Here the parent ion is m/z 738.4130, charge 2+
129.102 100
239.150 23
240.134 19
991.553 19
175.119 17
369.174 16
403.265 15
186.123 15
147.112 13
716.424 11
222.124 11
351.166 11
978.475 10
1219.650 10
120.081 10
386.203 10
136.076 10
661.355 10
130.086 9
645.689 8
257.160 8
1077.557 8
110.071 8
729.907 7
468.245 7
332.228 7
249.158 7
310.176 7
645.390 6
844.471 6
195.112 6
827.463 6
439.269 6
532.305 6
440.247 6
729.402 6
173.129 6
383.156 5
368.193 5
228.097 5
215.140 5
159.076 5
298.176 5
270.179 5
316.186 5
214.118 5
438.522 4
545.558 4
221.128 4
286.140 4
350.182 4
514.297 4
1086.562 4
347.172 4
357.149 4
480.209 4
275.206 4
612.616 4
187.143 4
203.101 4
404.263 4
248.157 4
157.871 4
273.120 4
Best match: QKEVFQALEAGKK, probability 0.99
Mods: none; Elemental formula: C66H110N18O20; Theoretical neutral mass: 1474.8144 Da; Bond coverage: 10 of 12; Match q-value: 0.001; Protein: Xin actin-binding repeat-containing protein 1 (Xirp1, O70373); Organism: Mus musculus; Neutral mass: 1474.811 Da
Marked peaks:
129.102 100 y1-18
239.150 23 b2-18
240.134 19 b2-17
991.553 19 y9
175.119 17 none
369.174 16 b3-17
403.265 15 y4
186.123 15 none
147.112 13 y1
716.424 11 y7
222.124 11 none
351.166 11 none
978.475 10 none
1219.650 10 y11
120.081 10 immonium F
386.203 10 b3
136.076 10 none
661.355 10 none
130.086 9 y1-17
645.689 8 none
257.160 8 b2
1077.557 8 none
110.071 8 none
729.907 7 parent-18^2+i
468.245 7 b4-17
332.228 7 y3
249.158 7 none
310.176 7 none
645.390 6 y6
844.471 6 none
195.112 6 none
827.463 6 y8-17
439.269 6 none
532.305 6 y5
440.247 6 none
729.402 6 parent-18^2
173.129 6 none
383.156 5 none
368.193 5 b3-18
228.097 5 none
215.140 5 none
159.076 5 none
298.176 5 none
270.179 5 none
316.186 5 none
214.118 5 none
438.522 4 none
545.558 4 none
221.128 4 none
286.140 4 none
350.182 4 none
514.297 4 y5-18
1086.562 4 none
347.172 4 int(FQA)
357.149 4 none
480.209 4 none
275.206 4 y2
612.616 4 none
187.143 4 none
203.101 4 none
404.263 4 none
248.157 4 none
157.871 4 none
273.120 4 none

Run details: Species: Mus musculus. Digestion was done with trypsin. Note that the data were acquired on Q Exactive HF with HCD fragmentation.